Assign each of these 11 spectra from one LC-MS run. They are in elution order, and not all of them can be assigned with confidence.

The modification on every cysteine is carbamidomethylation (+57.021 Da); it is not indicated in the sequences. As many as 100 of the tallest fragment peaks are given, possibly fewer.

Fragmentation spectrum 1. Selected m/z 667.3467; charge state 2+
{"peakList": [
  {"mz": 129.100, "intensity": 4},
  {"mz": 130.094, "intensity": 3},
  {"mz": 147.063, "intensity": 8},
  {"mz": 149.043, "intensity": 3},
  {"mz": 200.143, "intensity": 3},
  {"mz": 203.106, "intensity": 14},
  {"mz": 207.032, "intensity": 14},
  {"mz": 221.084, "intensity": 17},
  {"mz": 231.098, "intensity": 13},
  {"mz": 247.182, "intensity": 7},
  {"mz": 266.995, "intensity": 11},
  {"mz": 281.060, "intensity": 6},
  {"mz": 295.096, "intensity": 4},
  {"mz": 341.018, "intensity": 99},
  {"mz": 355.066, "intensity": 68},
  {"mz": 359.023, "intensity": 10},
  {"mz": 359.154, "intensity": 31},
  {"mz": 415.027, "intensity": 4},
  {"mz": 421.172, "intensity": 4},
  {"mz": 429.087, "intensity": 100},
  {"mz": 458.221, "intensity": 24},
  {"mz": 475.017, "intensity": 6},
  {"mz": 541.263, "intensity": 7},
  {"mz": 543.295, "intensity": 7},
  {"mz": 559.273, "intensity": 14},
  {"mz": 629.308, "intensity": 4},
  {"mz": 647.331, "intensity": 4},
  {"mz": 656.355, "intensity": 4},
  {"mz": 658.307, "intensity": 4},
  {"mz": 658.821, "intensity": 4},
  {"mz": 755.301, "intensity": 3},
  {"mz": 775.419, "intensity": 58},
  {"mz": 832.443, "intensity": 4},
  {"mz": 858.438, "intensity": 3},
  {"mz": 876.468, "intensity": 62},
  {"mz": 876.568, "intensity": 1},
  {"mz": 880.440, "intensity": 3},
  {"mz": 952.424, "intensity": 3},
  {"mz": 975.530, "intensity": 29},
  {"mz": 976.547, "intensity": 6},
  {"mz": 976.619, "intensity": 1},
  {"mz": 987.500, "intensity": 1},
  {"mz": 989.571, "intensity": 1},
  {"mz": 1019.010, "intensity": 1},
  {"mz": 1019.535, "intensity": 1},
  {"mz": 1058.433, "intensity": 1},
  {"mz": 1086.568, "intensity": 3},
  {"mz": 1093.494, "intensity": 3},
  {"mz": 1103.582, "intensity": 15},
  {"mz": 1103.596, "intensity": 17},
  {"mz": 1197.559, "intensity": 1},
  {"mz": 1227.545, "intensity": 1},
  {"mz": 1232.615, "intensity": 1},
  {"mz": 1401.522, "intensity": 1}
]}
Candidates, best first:
  TEQVTPTTETVK (probable)
Assignments: a2 = 203.106; b2 = 231.098; b3 = 359.154; b4 = 458.221; b5-18 = 541.263; y10-18^2 = 543.295; b5 = 559.273; parent-17^2 = 658.821; y7 = 775.419; y8 = 876.468; y9 = 975.530; y10-17 = 1086.568; y10 = 1103.596; y11 = 1232.615

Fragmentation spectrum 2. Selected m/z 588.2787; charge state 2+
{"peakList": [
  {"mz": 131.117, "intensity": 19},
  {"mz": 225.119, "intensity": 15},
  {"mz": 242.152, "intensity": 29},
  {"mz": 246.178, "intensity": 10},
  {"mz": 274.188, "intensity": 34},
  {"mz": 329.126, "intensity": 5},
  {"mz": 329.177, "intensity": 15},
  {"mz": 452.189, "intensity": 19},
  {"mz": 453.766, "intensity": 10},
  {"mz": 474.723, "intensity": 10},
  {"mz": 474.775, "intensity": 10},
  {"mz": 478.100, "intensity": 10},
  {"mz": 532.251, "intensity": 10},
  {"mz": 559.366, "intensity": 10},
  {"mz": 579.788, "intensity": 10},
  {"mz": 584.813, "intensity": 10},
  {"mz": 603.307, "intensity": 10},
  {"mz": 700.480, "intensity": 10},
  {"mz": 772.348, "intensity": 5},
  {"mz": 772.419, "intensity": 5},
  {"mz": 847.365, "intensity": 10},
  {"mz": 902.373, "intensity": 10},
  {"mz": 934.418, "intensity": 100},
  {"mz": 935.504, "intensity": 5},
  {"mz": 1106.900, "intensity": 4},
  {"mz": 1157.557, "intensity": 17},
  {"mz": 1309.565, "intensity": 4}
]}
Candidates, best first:
  LQSDEDVDVR (probable)
Assignments: b2-17 = 225.119; b2 = 242.152; y2 = 274.188; b3 = 329.177; y5 = 603.307; y7 = 847.365; b8 = 902.373; y8 = 934.418

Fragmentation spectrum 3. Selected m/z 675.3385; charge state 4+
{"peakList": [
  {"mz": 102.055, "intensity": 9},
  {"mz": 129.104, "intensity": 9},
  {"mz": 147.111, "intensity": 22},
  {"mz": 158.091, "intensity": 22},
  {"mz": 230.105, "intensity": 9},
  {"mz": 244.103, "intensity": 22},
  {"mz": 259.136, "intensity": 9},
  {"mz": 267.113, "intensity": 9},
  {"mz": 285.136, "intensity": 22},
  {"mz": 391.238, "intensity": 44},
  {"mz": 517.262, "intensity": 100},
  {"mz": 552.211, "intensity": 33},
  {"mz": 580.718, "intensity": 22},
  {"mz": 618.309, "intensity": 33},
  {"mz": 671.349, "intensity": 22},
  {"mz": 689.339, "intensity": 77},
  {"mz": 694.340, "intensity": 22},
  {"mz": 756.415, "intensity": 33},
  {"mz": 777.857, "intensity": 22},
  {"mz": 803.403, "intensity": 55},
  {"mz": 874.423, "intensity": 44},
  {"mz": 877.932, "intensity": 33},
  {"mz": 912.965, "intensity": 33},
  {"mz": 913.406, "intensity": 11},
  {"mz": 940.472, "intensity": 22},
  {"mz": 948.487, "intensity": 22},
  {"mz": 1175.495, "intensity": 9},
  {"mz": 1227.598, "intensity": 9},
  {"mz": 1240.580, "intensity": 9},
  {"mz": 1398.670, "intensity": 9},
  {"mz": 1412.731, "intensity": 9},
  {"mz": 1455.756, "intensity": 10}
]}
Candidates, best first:
  AIDDIKKQNEQQVQDAANATPESGK (probable)
Assignments: imm. E = 102.055; y1-18 = 129.104; y1 = 147.111; y5^2 = 259.136; y5 = 517.262; y6 = 618.309; y7-18 = 671.349; y7 = 689.339; b19^3 = 694.340; y8 = 803.403; y9 = 874.423; b16^2 = 912.965; b17^2 = 948.487; y14-17 = 1398.670

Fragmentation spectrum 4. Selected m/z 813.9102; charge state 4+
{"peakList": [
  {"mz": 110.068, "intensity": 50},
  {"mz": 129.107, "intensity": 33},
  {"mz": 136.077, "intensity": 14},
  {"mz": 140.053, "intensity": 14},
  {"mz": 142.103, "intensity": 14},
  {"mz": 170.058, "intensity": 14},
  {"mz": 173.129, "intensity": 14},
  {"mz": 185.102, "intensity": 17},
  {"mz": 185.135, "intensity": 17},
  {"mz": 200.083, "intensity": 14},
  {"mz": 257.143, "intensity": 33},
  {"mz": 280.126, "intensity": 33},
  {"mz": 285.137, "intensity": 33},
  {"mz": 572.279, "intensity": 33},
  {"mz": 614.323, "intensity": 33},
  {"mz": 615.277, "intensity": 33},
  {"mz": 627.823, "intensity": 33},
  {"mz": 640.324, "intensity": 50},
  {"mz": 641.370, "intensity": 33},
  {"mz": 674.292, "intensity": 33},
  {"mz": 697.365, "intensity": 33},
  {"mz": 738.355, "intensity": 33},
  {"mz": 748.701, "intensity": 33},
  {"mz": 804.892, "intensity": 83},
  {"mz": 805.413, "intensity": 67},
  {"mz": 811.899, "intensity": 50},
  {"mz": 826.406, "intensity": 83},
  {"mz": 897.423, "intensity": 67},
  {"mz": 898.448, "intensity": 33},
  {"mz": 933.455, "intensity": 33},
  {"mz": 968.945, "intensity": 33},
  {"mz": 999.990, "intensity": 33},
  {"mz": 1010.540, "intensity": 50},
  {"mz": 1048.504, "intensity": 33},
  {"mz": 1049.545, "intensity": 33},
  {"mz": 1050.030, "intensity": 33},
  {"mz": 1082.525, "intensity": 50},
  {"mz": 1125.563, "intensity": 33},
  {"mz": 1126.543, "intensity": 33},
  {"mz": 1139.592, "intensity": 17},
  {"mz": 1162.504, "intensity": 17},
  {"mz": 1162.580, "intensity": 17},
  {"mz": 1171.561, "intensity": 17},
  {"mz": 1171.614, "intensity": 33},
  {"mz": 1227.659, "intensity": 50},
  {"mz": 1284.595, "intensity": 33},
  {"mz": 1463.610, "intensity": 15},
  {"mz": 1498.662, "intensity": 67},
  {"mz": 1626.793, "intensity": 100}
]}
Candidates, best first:
  HFSSIPGWDKVDTSKLETVDIAADENIHK (probable)
Assignments: a2 = 257.143; b2 = 285.137; b5 = 572.279; b11^2 = 627.823; y6-17 = 738.355; y7 = 826.406; y9 = 1010.540; y19^2 = 1049.545; y10 = 1125.563; y21-17^2 = 1162.580

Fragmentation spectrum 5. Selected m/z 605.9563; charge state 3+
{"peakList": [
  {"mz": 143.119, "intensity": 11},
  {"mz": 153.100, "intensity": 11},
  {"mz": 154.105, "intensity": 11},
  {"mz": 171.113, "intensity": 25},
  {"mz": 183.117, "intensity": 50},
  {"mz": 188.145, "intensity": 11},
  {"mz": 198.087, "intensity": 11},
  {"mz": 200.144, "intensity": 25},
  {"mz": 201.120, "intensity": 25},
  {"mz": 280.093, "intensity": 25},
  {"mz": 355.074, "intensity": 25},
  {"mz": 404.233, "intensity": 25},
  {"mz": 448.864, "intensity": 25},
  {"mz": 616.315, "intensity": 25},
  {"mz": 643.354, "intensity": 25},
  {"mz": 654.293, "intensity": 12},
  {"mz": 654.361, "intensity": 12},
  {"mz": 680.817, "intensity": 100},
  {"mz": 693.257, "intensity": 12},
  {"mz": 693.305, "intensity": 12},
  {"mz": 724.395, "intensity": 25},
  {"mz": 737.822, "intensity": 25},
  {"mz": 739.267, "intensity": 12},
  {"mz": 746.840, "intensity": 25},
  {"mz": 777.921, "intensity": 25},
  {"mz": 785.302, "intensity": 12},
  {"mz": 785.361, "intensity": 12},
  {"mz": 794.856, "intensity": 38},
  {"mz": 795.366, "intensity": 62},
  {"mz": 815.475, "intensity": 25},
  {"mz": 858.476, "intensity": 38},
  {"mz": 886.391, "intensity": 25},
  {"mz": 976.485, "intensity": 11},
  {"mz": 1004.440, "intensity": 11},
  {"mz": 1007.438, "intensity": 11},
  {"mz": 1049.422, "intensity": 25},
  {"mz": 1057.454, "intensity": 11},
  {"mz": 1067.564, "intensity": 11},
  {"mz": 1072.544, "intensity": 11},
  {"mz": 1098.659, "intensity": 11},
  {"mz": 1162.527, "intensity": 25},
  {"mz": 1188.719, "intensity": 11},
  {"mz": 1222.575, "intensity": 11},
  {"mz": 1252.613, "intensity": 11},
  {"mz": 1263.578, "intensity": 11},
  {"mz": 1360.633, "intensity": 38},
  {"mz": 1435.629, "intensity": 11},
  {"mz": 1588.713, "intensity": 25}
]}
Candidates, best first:
  NLPMPTLYDDWHGTR (probable)
Assignments: y11^2 = 680.817; y12-17^2 = 737.822; y13^2 = 794.856; y7 = 886.391; y9 = 1162.527; y10 = 1263.578; y11 = 1360.633; y13 = 1588.713

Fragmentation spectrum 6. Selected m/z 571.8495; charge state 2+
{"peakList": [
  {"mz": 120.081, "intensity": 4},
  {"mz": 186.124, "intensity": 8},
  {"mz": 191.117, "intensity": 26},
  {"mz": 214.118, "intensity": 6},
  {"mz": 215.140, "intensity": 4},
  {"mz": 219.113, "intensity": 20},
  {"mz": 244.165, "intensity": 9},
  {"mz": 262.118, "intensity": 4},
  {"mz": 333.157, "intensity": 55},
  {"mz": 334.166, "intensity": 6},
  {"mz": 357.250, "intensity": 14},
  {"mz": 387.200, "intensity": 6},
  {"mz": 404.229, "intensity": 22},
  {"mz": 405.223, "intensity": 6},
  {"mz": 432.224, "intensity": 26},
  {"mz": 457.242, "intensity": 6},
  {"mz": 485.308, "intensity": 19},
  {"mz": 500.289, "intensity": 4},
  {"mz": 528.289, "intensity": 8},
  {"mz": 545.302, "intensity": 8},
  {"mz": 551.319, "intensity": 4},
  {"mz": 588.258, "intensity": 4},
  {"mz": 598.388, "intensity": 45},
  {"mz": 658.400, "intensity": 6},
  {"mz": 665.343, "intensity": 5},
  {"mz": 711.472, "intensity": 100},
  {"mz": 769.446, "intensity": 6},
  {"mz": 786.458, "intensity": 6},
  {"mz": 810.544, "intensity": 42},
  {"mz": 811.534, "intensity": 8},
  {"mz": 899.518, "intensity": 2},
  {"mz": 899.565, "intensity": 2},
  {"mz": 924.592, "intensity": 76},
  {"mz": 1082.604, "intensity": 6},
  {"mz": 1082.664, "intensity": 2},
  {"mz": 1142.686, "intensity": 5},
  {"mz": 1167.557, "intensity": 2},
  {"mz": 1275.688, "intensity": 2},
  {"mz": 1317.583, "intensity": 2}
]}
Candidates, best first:
  AFNVLIQLPK (confident)
Assignments: imm. F = 120.081; internal NV-28 = 186.124; a2 = 191.117; internal NV = 214.118; b2 = 219.113; y2 = 244.165; internal FN = 262.118; b3 = 333.157; y3 = 357.250; a4 = 404.229; b4 = 432.224; y4 = 485.308; b5-17 = 528.289; b5 = 545.302; y5 = 598.388; b6 = 658.400; y6 = 711.472; b7 = 786.458; y7 = 810.544; b8 = 899.518; y8 = 924.592; parent = 1142.686

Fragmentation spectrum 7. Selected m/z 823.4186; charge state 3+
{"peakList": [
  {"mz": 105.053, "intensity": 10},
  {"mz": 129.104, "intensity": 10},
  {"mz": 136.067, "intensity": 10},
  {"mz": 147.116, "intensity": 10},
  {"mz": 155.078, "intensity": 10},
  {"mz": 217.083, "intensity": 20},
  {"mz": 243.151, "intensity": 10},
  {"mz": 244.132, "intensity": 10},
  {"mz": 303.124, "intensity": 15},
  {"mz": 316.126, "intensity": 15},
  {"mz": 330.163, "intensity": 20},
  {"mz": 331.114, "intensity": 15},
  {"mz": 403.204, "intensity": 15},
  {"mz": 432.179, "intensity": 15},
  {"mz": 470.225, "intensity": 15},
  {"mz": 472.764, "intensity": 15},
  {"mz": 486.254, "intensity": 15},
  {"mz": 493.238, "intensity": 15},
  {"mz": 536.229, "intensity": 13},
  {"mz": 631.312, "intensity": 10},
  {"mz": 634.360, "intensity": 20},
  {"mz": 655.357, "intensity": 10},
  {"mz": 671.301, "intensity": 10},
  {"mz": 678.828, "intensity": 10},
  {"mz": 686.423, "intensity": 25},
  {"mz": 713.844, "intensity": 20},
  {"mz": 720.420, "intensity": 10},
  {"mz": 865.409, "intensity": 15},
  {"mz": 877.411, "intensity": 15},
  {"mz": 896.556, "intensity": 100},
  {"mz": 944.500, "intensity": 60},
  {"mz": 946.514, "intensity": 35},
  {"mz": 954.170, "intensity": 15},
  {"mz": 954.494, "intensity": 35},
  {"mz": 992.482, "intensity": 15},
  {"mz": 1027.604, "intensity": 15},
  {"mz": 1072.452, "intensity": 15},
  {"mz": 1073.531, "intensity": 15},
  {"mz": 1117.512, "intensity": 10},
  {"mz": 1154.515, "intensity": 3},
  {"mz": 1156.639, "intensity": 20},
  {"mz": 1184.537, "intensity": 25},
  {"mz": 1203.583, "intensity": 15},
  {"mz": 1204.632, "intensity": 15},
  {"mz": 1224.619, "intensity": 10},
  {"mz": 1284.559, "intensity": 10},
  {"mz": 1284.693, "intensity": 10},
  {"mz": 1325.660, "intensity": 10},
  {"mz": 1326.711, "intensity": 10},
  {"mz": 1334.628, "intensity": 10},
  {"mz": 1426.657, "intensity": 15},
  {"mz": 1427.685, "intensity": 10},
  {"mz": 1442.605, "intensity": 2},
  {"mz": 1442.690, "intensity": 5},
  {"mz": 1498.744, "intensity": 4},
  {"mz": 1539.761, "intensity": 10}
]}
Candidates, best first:
  SFKDLSYDDLQEMPLVNNVIK (probable)
Assignments: y1-18 = 129.104; b9^2 = 536.229; y6 = 686.423; y8 = 896.556; y9 = 1027.604; y10 = 1156.639; b10 = 1184.537; y11 = 1284.693

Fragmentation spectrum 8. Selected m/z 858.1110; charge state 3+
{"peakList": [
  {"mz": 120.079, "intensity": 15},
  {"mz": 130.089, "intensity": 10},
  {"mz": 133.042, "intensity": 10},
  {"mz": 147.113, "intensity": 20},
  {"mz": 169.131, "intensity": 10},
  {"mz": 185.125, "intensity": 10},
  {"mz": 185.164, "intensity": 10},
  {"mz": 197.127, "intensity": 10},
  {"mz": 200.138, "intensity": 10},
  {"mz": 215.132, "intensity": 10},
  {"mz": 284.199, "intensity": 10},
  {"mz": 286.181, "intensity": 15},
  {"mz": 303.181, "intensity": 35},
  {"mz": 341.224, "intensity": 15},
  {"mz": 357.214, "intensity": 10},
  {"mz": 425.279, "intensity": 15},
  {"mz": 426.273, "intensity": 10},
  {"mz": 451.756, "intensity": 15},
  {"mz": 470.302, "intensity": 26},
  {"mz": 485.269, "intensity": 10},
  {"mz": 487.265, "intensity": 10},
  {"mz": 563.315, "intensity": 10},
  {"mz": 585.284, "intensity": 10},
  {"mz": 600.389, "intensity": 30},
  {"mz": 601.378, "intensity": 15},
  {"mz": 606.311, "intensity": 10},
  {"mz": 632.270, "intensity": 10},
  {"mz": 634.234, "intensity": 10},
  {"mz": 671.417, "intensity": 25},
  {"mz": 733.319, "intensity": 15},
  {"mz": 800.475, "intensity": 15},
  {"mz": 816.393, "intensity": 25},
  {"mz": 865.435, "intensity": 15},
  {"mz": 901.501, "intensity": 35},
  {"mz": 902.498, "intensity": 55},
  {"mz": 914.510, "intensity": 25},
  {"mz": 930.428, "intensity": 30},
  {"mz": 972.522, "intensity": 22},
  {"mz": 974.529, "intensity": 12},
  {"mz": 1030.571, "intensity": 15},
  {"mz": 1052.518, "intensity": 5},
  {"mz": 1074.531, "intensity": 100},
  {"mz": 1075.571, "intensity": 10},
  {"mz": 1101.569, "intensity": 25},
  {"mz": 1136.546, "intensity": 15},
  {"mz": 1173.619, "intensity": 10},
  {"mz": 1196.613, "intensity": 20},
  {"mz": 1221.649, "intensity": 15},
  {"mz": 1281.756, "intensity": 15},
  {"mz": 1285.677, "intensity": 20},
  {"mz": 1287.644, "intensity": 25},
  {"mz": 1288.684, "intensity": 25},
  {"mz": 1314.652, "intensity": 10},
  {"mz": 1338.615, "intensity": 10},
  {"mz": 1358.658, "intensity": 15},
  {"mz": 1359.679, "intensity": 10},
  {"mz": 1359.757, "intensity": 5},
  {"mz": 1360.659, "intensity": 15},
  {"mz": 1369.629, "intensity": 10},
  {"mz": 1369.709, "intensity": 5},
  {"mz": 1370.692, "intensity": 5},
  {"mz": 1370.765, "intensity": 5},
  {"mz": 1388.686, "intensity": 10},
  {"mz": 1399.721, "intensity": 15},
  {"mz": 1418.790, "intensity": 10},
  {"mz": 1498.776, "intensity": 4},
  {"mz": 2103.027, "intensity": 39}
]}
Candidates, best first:
  LAALTPGFSGADIANVCNEAALIGAR (probable)
Assignments: imm. F = 120.079; imm. C(cam) = 133.042; b2 = 185.125; internal LIG = 284.199; y3 = 303.181; internal AALT = 357.214; b5 = 470.302; y6 = 600.389; y7 = 671.417; y8 = 800.475; y9 = 914.510; y10 = 1074.531; b12 = 1101.569; y11 = 1173.619; b13-18 = 1196.613; b14 = 1285.677; y12 = 1287.644; y13 = 1358.658; b15 = 1399.721; b16 = 1498.776; y21 = 2103.027

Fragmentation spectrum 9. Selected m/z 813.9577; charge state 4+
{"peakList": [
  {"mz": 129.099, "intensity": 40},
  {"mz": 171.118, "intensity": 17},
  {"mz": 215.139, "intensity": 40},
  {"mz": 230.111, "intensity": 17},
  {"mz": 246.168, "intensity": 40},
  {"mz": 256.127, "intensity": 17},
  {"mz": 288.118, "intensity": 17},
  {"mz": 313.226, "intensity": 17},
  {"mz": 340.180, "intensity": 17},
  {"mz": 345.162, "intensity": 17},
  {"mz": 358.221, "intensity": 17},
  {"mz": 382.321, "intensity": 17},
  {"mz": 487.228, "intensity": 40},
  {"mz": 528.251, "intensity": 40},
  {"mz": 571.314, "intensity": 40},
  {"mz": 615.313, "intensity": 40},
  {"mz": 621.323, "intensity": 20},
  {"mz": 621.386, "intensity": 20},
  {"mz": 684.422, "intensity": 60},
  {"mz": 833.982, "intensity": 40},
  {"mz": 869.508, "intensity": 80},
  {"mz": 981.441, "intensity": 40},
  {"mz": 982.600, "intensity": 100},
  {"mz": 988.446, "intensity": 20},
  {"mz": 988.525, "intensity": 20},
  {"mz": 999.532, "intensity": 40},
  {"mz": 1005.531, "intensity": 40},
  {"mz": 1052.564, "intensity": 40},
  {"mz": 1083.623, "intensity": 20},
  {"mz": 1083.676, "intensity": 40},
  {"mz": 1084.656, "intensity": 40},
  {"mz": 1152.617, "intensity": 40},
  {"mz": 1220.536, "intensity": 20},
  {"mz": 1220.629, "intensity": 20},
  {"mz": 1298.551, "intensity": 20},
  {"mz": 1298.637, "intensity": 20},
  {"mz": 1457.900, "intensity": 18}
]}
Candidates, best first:
  KKPVNFSNILLGAGLNMAEATTLGQPLEVVK (possible)
Assignments: b2^2 = 129.099; y6 = 684.422; b16^2 = 833.982; y8 = 869.508; y9 = 982.600; b19^2 = 999.532; y10 = 1083.623

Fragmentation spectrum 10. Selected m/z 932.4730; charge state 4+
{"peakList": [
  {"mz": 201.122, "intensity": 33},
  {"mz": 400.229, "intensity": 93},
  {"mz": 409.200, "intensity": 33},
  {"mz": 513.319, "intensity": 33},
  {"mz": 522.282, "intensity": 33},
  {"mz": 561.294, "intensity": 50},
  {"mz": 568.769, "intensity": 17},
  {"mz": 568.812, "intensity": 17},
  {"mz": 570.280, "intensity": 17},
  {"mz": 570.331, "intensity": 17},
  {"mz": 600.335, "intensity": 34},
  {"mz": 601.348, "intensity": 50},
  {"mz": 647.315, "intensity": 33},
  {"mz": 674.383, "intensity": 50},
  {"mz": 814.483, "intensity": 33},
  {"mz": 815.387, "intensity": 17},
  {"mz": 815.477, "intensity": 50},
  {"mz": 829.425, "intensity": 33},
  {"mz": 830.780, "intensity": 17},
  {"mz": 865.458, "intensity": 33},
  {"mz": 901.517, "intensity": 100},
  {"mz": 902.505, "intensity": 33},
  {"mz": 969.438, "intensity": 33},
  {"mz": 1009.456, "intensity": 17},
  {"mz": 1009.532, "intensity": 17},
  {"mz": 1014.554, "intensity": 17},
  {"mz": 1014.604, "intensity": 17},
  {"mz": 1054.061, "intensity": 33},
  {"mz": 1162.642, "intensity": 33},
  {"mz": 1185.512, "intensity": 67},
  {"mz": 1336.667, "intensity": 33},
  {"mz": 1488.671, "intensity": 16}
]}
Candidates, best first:
  FFNLYSQSPNATDDELSHYASILVLSTLSIPQR (possible)
Assignments: y3 = 400.229; y4 = 513.319; b4 = 522.282; y7 = 814.483; y8 = 901.517; y9 = 1014.604; b21-18^2 = 1185.512

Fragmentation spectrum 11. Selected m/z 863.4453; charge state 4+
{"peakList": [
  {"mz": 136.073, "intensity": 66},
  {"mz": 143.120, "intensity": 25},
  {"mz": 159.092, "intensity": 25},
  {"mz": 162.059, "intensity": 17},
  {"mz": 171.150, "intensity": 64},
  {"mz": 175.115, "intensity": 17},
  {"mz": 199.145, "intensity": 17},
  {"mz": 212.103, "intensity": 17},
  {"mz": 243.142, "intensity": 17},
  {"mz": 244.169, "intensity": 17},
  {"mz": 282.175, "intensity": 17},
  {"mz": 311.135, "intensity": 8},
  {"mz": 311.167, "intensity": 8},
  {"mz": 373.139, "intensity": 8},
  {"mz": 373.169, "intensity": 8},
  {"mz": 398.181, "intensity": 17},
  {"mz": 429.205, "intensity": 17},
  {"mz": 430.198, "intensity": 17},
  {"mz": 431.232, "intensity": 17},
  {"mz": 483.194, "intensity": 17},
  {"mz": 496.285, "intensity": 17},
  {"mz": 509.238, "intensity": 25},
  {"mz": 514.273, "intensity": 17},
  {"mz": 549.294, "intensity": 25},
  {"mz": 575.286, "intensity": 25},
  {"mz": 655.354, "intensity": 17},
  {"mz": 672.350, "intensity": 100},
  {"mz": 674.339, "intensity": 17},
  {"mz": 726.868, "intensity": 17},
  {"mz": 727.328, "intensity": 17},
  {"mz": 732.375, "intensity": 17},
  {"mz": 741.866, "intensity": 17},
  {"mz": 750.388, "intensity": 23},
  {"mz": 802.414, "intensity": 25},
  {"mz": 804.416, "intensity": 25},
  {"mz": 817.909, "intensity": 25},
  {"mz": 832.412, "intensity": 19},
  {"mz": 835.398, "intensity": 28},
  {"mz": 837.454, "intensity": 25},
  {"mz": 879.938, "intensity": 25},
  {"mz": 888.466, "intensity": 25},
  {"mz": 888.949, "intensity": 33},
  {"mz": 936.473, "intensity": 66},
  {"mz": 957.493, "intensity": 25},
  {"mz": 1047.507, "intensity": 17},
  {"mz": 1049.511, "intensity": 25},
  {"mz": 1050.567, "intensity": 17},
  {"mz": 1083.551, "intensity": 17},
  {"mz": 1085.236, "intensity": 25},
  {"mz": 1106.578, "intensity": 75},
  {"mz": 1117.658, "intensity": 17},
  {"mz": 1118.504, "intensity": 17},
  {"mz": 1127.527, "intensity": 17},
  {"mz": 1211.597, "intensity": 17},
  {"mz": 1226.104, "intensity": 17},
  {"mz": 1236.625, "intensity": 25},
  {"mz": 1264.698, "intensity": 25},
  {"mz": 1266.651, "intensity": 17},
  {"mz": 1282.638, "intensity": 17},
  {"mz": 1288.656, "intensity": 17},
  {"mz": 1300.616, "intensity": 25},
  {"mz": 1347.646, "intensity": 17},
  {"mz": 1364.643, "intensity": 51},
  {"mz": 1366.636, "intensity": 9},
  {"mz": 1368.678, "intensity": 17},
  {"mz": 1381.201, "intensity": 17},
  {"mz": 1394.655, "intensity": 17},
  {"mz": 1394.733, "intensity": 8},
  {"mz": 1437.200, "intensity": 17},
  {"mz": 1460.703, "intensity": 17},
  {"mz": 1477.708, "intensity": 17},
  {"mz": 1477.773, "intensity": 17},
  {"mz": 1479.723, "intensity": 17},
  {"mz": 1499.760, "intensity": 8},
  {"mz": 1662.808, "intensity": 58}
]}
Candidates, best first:
  VVPNGLIETLRDEFNYIIEEGLTYPYHQK (probable)
Assignments: imm. Y = 136.073; a2 = 171.150; b2 = 199.145; internal PYH = 398.181; y4 = 575.286; y5 = 672.350; y6 = 835.398; y7 = 936.473; y9 = 1106.578; y11-17 = 1347.646; y11 = 1364.643; b24-18^2 = 1381.201; y12-17 = 1460.703; y12 = 1477.708

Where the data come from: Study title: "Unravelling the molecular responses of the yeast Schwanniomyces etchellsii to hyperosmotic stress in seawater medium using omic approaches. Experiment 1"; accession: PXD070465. Experimental condition: organism: Schwanniomyces etchellsii; strain: CECT 11406; material: yeast cells. The peptides come from proteins digested with trypsin. Run on TripleTOF 6600+.